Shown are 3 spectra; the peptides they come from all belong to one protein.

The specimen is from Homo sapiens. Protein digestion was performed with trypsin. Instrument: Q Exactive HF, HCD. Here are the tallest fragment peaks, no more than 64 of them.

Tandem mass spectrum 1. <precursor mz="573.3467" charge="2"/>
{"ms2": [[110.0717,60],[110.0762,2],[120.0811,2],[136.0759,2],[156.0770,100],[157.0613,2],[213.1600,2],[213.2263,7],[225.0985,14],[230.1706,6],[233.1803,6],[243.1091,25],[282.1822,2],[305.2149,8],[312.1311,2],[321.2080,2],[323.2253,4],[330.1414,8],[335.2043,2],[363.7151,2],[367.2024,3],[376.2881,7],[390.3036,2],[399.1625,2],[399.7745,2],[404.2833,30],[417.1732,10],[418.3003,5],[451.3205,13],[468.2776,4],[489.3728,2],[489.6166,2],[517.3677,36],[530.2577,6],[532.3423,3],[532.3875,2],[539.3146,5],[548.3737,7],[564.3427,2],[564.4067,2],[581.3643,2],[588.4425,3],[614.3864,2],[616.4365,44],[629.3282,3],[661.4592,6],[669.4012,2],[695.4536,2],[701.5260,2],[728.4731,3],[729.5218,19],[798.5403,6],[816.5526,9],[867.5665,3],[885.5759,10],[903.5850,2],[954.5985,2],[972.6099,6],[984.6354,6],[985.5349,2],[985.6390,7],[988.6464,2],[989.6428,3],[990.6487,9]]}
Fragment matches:
  156.0770 y_1
  110.0717 imm(H)
  616.4365 b_3
  517.3677 b_2
  404.2833 b_1
  243.1091 y_2
  729.5218 b_4
  225.0985 y_2-18
  885.5759 b_6-18
  417.1732 y_4
  816.5526 b_5
  305.2149 cleaved tag
  330.1414 y_3
  376.2881 a_1
  972.6099 b_7-18
  798.5403 b_5-18
  530.2577 y_5
  588.4425 a_3
  629.3282 y_6
  489.3728 a_2
  903.5850 b_6
  213.1600 internal IV
  399.1625 y_4-18
  564.3427 p-18^2
  701.5260 a_4
  312.1311 y_3-18
Match: [+304.2071]-VIVLSSSH (confidence 0.99)

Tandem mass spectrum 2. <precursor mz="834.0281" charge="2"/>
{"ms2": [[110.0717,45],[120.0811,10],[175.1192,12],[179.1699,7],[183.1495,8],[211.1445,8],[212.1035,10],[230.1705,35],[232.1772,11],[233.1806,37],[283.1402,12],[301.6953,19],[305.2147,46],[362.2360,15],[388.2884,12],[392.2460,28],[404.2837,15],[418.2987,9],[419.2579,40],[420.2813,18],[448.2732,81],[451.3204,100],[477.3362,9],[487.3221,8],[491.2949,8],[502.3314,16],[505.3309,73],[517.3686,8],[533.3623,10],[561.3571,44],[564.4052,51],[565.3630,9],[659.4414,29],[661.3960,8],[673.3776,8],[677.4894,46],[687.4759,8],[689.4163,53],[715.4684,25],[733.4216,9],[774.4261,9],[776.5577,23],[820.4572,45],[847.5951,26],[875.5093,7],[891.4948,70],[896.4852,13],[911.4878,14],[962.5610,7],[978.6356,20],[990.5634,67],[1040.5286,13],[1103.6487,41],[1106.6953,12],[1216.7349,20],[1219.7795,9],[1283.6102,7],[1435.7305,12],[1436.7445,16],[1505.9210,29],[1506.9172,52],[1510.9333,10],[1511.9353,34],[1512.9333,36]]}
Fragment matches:
  451.3204 y_1
  448.2732 b_1
  891.4948 b_5
  990.5634 b_6
  689.4163 b_3
  564.4052 y_2
  305.2147 cleaved tag
  677.4894 y_3
  820.4572 b_4
  561.3571 b_2
  1103.6487 b_7
  847.5951 y_5
  776.5577 y_4
  978.6356 y_6
  1216.7349 b_8
  420.2813 a_1
  1106.6953 y_7
  533.3623 a_2
  1219.7795 y_8
Match: [+304.2071]-E[+14.0157]IQMAVLLK[+304.2071] (confidence 0.90)

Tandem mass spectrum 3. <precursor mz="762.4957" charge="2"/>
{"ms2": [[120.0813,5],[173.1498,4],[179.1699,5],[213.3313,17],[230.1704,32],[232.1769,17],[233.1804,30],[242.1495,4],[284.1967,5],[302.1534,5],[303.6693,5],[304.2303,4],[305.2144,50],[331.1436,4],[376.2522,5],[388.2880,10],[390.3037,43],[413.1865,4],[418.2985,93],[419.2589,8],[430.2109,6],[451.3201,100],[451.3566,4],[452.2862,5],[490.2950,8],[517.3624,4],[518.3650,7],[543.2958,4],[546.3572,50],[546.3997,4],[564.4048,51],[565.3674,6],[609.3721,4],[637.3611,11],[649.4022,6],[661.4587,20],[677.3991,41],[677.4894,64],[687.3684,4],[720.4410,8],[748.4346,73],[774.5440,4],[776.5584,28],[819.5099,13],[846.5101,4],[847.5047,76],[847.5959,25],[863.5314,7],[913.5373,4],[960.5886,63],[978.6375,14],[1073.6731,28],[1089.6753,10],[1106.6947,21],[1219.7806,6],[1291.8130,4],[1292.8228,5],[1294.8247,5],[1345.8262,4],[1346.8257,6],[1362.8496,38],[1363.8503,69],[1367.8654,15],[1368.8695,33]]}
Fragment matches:
  451.3201 y_1
  418.2985 b_1
  847.5047 b_5
  748.4346 b_4
  677.4894 y_3
  960.5886 b_6
  564.4048 y_2
  546.3572 b_2
  305.2144 cleaved tag
  390.3037 a_1
  677.3991 b_3
  1073.6731 b_7
  776.5584 y_4
  847.5959 y_5
  1106.6947 y_7
  978.6375 y_6
  819.5099 a_5
  1089.6753 y_7-17
  720.4410 a_4
  518.3650 a_2
  649.4022 a_3
  430.2109 internal QMAV
  302.1534 internal MAV
  284.1967 internal AVL
  331.1436 internal QMA
Match: [+304.2071]-IQMAVLLK[+304.2071] (confidence 0.99)

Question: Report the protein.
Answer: Proteasome assembly chaperone 2 (PSMG2, Q969U7).

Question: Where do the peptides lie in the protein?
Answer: VIVLSSSH (118-125), EIQMAVLLK (198-206), IQMAVLLK (199-206).

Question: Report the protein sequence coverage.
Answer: 17 of 264 residues (6%).